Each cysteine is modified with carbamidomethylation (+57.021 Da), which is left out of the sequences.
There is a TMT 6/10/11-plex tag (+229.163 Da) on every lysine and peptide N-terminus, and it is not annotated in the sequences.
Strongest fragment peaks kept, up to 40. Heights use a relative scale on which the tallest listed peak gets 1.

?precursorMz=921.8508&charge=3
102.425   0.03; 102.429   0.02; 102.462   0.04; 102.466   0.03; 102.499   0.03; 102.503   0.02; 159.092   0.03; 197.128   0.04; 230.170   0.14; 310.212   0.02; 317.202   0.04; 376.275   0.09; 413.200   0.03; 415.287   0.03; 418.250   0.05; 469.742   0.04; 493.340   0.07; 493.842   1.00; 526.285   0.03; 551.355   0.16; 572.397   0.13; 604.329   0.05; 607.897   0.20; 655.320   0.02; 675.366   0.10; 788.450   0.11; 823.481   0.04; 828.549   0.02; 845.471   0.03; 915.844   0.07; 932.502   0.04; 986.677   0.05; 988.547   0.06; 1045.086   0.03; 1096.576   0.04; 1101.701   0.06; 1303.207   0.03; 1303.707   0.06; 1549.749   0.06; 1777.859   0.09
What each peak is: 159.09 = imm. W, 197.13 = internal-PV, 230.17 = intact tag, 317.20 = b1, 376.28 = y1, 415.29 = internal-GK, 418.25 = b2, 493.84 = y5++, 551.36 = y6++, 572.40 = y3, 604.33 = b3, 607.90 = y7++, 675.37 = b4, 788.45 = b5, 823.48 = y12++, 845.47 = b6, 915.84 = parent-H2O+++, 932.50 = b7, 986.68 = y5, 988.55 = y15++, 1045.09 = y16++, 1096.58 = b17++, 1101.70 = y6, 1549.75 = b13, 1777.86 = b15
Candidate: STWAIGSWGSATDIN[Deamidated]GKPVK
ID confidence: 0.99
Modified residues: deamidation on N15
Chemical formula: C117[13C]12H202N27[15N]3O36
Share of listed intensity explained: 84%
Backbone bonds with an ion: 13 of 19
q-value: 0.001
Precursor neutral mass: 2762.531 Da
Order not shown by the fragments: G9-D13, G16-K17, P18-V19

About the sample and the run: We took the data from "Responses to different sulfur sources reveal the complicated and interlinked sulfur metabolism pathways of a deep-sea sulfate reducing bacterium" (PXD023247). Material from Oceanidesulfovibrio marinus was analysed. The sample: run type: fraction series; strain: CS1; material: cells. The digestion used trypsin. Data were collected with HCD fragmentation on Q Exactive Plus.